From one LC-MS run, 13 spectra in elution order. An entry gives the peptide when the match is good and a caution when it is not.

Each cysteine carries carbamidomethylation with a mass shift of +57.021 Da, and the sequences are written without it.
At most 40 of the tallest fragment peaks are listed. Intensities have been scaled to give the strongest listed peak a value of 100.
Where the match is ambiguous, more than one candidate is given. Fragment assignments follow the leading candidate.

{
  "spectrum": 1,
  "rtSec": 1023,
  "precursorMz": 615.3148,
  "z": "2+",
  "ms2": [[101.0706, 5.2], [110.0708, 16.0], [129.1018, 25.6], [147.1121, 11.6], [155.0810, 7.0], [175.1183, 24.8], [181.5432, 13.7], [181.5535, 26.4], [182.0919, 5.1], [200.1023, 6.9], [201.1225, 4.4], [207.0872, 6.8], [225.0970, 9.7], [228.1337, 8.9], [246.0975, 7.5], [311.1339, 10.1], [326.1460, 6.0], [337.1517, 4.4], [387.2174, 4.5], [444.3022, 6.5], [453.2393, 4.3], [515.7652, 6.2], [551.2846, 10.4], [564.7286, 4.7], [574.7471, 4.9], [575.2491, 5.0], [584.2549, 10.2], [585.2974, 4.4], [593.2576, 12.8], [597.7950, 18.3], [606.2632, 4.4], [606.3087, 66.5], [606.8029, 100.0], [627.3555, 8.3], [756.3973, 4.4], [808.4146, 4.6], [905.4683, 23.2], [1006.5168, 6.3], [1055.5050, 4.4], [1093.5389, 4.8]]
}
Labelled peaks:
m/z 175.1183: y1 +R
m/z 444.3022: y3 +RL
m/z 387.2174: y6++ +EAE
m/z 515.7652: y8++ +QE
m/z 551.2846: y9++ +A
m/z 200.1023: b2 +QA
m/z 1055.5050: b9
m/z 627.3555: y5-NH3
m/z 756.3973: y6-NH3
m/z 182.0919: b2-H2O
m/z 311.1339: b3-NH3
m/z 101.0706: a1
m/z 606.3087: p-H2O++
m/z 606.8029: p-NH3++
Candidate sequences:
1) QAQEEAERLR: 0.99
PTMs: none; Matched intensity: 51%; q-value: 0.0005; Precursor neutral mass: 1228.615 Da

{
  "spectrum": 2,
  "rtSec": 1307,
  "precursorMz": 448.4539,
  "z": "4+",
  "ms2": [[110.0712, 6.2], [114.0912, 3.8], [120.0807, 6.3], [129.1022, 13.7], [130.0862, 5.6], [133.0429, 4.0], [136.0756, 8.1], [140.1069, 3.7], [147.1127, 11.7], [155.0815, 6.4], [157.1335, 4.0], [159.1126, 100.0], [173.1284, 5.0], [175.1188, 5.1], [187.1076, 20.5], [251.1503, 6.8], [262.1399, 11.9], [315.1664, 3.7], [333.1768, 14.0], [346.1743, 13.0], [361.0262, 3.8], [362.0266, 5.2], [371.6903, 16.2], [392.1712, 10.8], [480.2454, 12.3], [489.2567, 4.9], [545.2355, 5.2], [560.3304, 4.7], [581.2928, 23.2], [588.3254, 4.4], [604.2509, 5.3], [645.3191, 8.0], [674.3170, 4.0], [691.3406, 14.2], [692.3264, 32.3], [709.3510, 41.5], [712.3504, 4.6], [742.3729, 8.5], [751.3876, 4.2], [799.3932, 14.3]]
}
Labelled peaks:
m/z 175.1188: y1 +R
m/z 392.1712: y3 +CG
m/z 604.2509: y5 +PD
m/z 251.1503: b2 +IH
m/z 110.0712: immonium H
m/z 133.0429: immonium C(cam)
m/z 136.0756: immonium Y
Candidate sequences:
1) IHTGEKPYTCPDCGR: 0.90
PTMs: only the fixed ones; Matched intensity: 10%; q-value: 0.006; Precursor neutral mass: 1789.786 Da

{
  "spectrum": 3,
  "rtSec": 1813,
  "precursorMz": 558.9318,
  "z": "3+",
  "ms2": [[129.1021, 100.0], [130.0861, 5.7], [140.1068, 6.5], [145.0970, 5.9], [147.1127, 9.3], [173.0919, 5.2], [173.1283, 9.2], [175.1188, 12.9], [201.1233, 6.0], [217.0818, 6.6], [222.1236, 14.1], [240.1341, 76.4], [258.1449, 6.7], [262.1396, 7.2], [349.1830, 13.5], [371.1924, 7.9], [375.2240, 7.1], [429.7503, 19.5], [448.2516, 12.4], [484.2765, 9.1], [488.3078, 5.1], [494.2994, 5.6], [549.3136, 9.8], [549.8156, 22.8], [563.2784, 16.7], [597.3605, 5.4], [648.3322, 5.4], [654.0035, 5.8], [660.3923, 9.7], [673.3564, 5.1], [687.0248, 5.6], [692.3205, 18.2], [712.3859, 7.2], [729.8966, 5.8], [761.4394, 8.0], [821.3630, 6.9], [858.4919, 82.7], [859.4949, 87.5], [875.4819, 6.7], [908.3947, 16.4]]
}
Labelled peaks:
m/z 175.1188: y1 +R
m/z 349.1830: y3 +SS
m/z 448.2516: y4 +V
m/z 563.2784: y5 +D
m/z 692.3205: y6 +E
m/z 821.3630: y7 +E
m/z 908.3947: y8 +S
Candidate sequences:
1) YKSTTSVSEEDVSSR: 0.90
PTMs: none; Matched intensity: 14%; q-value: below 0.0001; Precursor neutral mass: 1673.774 Da

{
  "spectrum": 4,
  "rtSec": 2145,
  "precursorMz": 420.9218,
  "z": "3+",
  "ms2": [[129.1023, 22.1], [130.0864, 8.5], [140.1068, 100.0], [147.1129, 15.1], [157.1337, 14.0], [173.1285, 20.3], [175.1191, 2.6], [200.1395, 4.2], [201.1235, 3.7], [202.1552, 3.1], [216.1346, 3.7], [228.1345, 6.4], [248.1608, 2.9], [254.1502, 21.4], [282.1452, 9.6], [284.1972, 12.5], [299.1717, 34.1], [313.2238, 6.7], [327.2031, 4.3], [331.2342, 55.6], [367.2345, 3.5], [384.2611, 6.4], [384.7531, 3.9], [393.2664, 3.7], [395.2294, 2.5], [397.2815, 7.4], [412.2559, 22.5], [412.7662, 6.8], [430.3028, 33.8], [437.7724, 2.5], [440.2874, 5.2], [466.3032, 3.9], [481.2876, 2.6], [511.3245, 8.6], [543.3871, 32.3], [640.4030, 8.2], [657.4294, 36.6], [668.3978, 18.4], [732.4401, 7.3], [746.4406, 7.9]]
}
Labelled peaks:
m/z 147.1129: y1 +K
m/z 248.1608: y2 +T
m/z 746.4406: y7
m/z 437.7724: y8++ +K
m/z 481.2876: y9++ +S
m/z 201.1235: b2 +SL
m/z 129.1023: y1-H2O
m/z 130.0864: y1-NH3
m/z 173.1285: a2
Candidate sequences:
1) SLVSKGTLVQTK: 0.90
PTMs: none; Matched intensity: 15%; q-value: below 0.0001; Precursor neutral mass: 1259.744 Da

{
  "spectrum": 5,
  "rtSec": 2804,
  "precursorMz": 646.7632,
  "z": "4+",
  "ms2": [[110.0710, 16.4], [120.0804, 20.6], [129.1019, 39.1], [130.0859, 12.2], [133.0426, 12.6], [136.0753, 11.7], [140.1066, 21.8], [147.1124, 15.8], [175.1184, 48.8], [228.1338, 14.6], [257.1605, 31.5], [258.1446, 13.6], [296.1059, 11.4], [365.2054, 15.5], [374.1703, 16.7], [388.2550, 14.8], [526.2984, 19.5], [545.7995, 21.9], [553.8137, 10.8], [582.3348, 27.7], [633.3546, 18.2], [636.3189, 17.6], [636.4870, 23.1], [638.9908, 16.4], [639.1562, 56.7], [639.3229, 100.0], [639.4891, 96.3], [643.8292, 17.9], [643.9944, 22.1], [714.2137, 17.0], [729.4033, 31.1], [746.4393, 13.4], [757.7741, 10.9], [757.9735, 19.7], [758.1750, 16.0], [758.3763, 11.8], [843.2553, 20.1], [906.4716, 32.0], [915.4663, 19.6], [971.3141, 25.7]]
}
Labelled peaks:
m/z 147.1124: y1 +K
m/z 388.2550: y3 +IQ
m/z 582.3348: y5 +GH
m/z 729.4033: y6 +F
m/z 365.2054: y6++
m/z 915.4663: y8 +GE
m/z 714.2137: b6
m/z 843.2553: b7 +E
m/z 971.3141: b8 +Q
m/z 129.1019: y1-H2O
m/z 130.0859: y1-NH3
m/z 257.1605: y2-H2O
m/z 258.1446: y2-NH3
m/z 110.0710: immonium H
m/z 120.0804: immonium F
m/z 133.0426: immonium C(cam)
m/z 136.0753: immonium Y
Candidate sequences:
1) DCDHADEQKCYSCGEFGHIQK: 0.90
PTMs: only the fixed ones; Matched intensity: 35%; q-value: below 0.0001; Precursor neutral mass: 2583.024 Da

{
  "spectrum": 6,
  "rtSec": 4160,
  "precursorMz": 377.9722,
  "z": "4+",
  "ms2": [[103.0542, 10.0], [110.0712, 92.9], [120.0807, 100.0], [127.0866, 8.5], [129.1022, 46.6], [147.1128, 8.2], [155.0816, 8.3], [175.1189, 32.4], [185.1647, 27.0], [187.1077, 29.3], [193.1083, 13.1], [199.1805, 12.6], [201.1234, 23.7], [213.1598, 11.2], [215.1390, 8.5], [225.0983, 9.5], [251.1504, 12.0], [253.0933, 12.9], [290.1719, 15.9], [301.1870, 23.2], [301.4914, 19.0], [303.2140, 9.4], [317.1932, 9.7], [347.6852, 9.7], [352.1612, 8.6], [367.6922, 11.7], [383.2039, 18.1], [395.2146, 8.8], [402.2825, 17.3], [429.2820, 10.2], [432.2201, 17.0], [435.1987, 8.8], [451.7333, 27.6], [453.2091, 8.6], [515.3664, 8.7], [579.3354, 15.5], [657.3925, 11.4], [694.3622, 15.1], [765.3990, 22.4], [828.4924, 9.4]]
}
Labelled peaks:
m/z 147.1128: y1 +K
m/z 301.1870: y3 +GP
m/z 429.2820: y4 +K
m/z 657.3925: y6 +DI
m/z 129.1022: y1-H2O
m/z 187.1077: a2
Candidate sequences:
1) VDLKGPEIDIKGPK: 0.90
PTMs: none; Matched intensity: 17%; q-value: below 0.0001; Precursor neutral mass: 1507.860 Da

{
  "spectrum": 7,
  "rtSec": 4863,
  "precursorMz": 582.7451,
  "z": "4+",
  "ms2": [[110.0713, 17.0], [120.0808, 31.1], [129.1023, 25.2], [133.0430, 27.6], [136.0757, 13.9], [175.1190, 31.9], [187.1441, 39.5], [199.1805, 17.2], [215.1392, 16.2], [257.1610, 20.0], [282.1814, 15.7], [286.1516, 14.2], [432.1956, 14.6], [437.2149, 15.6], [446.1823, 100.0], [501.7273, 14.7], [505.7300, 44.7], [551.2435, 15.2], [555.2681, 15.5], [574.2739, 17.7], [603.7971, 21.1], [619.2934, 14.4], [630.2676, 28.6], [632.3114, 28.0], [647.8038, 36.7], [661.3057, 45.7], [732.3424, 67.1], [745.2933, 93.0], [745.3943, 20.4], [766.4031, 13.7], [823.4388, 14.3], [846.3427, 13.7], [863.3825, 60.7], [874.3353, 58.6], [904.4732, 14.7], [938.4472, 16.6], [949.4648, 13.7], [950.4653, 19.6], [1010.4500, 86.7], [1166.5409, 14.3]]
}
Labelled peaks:
m/z 175.1190: y1 +R
m/z 437.2149: y3 +FD
m/z 574.2739: y4 +H
m/z 661.3057: y5 +S
m/z 732.3424: y6 +A
m/z 863.3825: y7 +M
m/z 432.1956: y7++
m/z 1010.4500: y8 +F
m/z 505.7300: y8++
m/z 555.2681: y9++ +V
m/z 1166.5409: y10 +G
m/z 619.2934: y11++ +A
m/z 647.8038: y12++ +G
m/z 286.1516: b2 +RE
m/z 446.1823: b3 +C
m/z 630.2676: b5 +PS
m/z 745.2933: b6 +D
m/z 874.3353: b7 +E
m/z 846.3427: a7
m/z 110.0713: immonium H
m/z 120.0808: immonium F
m/z 133.0430: immonium C(cam)
Candidate sequences:
1) RECPSDECGAGVFMASHFDR: 0.99
PTMs: only the fixed ones; Matched intensity: 71%; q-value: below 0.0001; Precursor neutral mass: 2326.951 Da

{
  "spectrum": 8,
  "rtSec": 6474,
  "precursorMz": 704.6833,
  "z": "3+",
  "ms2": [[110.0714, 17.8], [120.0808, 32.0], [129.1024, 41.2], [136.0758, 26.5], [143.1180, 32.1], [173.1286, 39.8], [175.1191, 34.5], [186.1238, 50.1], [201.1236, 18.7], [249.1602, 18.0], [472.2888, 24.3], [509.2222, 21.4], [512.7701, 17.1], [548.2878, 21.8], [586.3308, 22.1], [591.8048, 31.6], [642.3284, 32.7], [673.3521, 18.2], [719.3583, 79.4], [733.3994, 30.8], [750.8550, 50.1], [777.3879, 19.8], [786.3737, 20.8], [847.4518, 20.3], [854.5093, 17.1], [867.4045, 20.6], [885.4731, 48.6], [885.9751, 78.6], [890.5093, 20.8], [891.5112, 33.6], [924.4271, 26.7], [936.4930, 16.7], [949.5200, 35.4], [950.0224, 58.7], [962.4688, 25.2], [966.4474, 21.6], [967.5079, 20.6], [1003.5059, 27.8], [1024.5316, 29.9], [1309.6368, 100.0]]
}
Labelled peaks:
m/z 509.2222: y4
m/z 719.3583: y6 +PI
m/z 1003.5059: y9 +GNL
m/z 548.2878: b4
m/z 777.3879: b6 +TQ
m/z 962.4688: b8 +QG
m/z 129.1024: y1-H2O
m/z 201.1236: a2
m/z 120.0808: immonium F
m/z 136.0758: immonium Y
Candidate sequences:
1) IDRYTQQGFGNLPICMAK: 0.90
PTMs: only the fixed ones; Matched intensity: 24%; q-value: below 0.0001; Precursor neutral mass: 2111.028 Da
Probably co-isolated: GLTEGLHGFHVHEFGDNTAGCTSAGPHFNPLSR (5+, m/z 704.73): y1 175.1191, y4 472.2888, y5 586.3308, y6 733.3994, y8 967.5079, y9 1024.5316

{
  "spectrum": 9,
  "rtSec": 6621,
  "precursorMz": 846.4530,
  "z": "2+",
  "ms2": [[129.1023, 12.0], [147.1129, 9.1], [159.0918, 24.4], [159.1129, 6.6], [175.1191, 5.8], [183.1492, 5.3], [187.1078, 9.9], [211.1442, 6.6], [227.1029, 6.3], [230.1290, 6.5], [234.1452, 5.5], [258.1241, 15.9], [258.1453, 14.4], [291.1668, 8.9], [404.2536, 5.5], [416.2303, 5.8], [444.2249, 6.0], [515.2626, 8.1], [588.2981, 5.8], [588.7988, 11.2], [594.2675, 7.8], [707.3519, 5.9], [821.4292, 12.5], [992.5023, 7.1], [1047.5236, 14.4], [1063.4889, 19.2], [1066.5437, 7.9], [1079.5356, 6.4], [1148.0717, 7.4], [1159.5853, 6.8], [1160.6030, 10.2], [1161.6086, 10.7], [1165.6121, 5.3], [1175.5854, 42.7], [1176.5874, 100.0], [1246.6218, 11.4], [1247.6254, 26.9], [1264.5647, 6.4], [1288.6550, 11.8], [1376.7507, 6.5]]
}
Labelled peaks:
m/z 147.1129: y1 +K
m/z 234.1452: y2 +S
m/z 291.1668: y3 +G
m/z 404.2536: y4 +L
m/z 1288.6550: b10
m/z 129.1023: y1-H2O
m/z 444.2249: y8-NH3++
Candidate sequences:
1) YNQLLRIEEELGSK: 0.90
PTMs: none; Matched intensity: 12%; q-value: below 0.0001; Precursor neutral mass: 1690.891 Da
Probably co-isolated: SVAWAPSGNLLATCSR (2+, m/z 845.42): y1 175.1191, b2 187.1078, b3 258.1453, b5 515.2626, y5 594.2675, y6 707.3519, y11 1175.5854, y12 1246.6218

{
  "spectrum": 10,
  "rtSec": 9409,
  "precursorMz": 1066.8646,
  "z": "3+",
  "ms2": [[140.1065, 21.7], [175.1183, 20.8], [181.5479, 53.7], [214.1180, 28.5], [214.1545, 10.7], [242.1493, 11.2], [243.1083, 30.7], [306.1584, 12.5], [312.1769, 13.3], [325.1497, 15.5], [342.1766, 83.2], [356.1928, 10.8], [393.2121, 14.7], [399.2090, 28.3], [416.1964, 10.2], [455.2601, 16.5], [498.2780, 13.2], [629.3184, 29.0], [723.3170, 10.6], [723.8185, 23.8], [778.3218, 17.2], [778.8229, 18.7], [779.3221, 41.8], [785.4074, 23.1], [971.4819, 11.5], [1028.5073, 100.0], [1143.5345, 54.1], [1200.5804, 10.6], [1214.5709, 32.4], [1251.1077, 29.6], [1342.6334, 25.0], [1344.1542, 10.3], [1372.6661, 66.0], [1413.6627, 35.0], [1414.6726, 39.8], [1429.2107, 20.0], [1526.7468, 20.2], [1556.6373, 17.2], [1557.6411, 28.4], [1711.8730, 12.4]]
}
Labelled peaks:
m/z 175.1183: y1 +R
m/z 312.1769: y2 +H
m/z 399.2090: y3 +S
m/z 498.2780: y4 +V
m/z 629.3184: y5 +M
m/z 785.4074: y7 +GV
m/z 393.2121: y7++
m/z 1200.5804: y21++
m/z 1251.1077: y22++ +T
m/z 1344.1542: y24++ +SV
m/z 1372.6661: y25++ +G
m/z 1429.2107: y26++ +I
m/z 214.1180: b2 +VN
m/z 342.1766: b3 +Q
m/z 455.2601: b4 +I
m/z 306.1584: y5-H2O++
m/z 325.1497: b3-NH3
m/z 1342.6334: b25-NH3++
m/z 214.1545: QI-CO internal
m/z 242.1493: QI internal
m/z 243.1083: NQ internal
m/z 356.1928: NQI internal
Candidate sequences:
1) VNQIGSVTEAIQACKLAQENGW(+15.99)GVMVSHR: 0.85
2) none of these: 0.15
PTMs: oxidation on W22; Matched intensity: 49%; Precursor neutral mass: 3197.572 Da

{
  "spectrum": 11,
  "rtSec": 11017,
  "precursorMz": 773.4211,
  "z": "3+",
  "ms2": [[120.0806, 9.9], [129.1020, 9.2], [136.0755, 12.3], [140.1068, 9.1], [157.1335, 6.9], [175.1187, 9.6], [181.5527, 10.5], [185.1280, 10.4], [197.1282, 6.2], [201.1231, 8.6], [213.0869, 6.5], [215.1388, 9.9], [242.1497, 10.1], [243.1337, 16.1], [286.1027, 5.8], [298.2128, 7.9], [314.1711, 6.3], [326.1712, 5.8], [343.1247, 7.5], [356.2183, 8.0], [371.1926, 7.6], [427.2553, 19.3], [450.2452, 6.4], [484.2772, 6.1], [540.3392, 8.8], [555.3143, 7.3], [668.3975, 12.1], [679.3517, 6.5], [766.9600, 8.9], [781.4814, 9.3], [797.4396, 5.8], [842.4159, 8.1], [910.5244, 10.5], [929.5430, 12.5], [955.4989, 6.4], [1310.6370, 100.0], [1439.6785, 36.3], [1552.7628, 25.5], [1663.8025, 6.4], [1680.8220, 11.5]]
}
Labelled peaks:
m/z 555.3143: y9++
m/z 668.3975: y11++ +LL
m/z 129.1020: y1-H2O
m/z 286.1027: b3-H2O
m/z 343.1247: b4-H2O
m/z 136.0755: immonium Y
Candidate sequences:
1) (+42.01)-SSSGTPDLPVLLTDLKIQYTK: 0.60
2) none of these: 0.40
Precursor neutral mass: 2317.241 Da

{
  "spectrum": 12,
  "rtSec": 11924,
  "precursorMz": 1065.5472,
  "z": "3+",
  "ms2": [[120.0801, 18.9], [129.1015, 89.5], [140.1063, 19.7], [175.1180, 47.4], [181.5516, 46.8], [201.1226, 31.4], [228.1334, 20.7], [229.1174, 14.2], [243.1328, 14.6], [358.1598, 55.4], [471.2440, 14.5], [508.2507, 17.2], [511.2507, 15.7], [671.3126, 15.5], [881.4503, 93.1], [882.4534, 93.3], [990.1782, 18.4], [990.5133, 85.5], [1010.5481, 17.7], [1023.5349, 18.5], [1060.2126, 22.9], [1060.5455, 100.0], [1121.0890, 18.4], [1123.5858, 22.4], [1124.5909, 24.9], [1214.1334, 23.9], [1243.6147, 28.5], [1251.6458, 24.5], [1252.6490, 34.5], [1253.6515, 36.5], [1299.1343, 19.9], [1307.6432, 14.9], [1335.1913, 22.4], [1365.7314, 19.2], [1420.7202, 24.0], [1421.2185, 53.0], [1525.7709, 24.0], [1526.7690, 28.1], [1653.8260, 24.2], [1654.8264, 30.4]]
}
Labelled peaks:
m/z 175.1180: y1 +R
m/z 508.2507: y4 +FAD
m/z 671.3126: y5 +Y
m/z 881.4503: y7 +PL
m/z 1123.5858: y9 +NK
m/z 1251.6458: y10 +Q
m/z 229.1174: b2 +EV
m/z 511.2507: b5-H2O
m/z 1253.6515: b22-H2O++
m/z 1335.1913: b23-H2O++
m/z 201.1226: a2
m/z 358.1598: DLE internal
m/z 120.0801: immonium F
m/z 882.4534: y7 M+1
m/z 1124.5909: y9 M+1
m/z 1252.6490: y10 M+1
Candidate sequences:
1) EVKGDLENAFLNLVQCIQNKPLYFADR: 0.90
PTMs: only the fixed ones; Matched intensity: 42%; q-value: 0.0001; Precursor neutral mass: 3193.620 Da

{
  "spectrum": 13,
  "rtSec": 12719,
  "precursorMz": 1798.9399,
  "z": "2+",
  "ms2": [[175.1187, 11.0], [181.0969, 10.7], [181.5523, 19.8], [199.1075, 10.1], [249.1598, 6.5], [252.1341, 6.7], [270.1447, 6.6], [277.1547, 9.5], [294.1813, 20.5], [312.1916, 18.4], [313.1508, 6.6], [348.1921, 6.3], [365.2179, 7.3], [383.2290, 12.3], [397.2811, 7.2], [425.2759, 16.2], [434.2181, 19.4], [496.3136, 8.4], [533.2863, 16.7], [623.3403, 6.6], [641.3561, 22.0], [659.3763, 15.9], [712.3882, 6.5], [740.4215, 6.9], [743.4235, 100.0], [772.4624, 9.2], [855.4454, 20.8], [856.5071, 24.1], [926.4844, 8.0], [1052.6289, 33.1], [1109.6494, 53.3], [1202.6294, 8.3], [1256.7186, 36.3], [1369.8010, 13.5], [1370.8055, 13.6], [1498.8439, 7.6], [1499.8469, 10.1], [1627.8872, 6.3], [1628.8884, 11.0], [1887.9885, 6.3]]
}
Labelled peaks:
m/z 175.1187: y1 +R
m/z 434.2181: y3 +CV
m/z 533.2863: y4 +V
m/z 743.4235: y6 +PI
m/z 856.5071: y7 +L
m/z 1052.6289: y9 +PV
m/z 1109.6494: y10 +G
m/z 1256.7186: y11 +F
m/z 1369.8010: y12 +I
m/z 1498.8439: y13 +E
m/z 1627.8872: y14 +E
m/z 277.1547: b2 +YI
m/z 348.1921: b3 +A
m/z 659.3763: b6 +PTI
m/z 772.4624: b7 +L
m/z 1202.6294: b11
m/z 249.1598: a2
m/z 181.0969: PT-H2O internal
m/z 199.1075: PT internal
m/z 252.1341: APT-H2O internal
m/z 270.1447: APT internal
m/z 294.1813: PTI-H2O internal
m/z 312.1916: PTI internal
m/z 313.1508: PQS internal
m/z 383.2290: IAPT internal
m/z 425.2759: PTIL internal
m/z 1370.8055: y12 M+1
m/z 1499.8469: y13 M+1
m/z 1628.8884: y14 M+1
Candidate sequences:
1) YIAPTILTDVDPQSPVMQEEIFGPVLPIVCVR: 0.99
PTMs: only the fixed ones; Matched intensity: 81%; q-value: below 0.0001; Precursor neutral mass: 3595.865 Da

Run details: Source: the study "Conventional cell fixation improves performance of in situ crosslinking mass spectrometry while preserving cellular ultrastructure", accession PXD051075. Organisms in this study: Escherichia coli and Homo sapiens. The study tests whether pre-fixing cells with 4% formaldehyde, optionally followed by Triton X-100 permeabilization, preserves cell structure and improves in situ protein labeling and crosslinking for crosslinking mass spectrometry. These runs are monovalent NHS-ester labeling experiments in A549 lung carcinoma cells, comparing live cells with formaldehyde-fixed and fixed plus permeabilized cells, to measure the percent of the proteome labeled. The sample: strain: A549; material: cells; treatment: no fixation; dose: 1 mM labeling reagent; time: 30 min labeling; medium: Ham's F-12K with 10% FBS. Protease: trypsin. The instrument was Orbitrap Eclipse, and the fragmentation method was HCD.